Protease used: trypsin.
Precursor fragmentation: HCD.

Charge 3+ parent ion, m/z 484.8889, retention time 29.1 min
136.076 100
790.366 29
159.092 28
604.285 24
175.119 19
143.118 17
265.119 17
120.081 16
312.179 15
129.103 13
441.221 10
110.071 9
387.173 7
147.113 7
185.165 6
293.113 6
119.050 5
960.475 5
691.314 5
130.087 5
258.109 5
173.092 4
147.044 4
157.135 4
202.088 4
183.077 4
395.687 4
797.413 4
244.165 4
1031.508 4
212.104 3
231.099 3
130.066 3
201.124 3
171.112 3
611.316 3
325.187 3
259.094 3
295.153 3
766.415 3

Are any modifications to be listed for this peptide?
The answer is no.

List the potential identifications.
1) YEEAGIWYEHR: almost certain, 99%

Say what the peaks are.
110.071 imm. H
136.076 imm. Y
143.118 int. GI-CO
159.092 imm. W
171.112 int. GI
175.119 y1
231.099 int. EE-CO
258.109 int. EAG
259.094 int. EE
265.119 a2
293.113 b2
295.153 y2-NH3
312.179 y2
387.173 y5-NH3++
395.687 y5++
441.221 y3
604.285 y4
790.366 y5
960.475 y7
1031.508 y8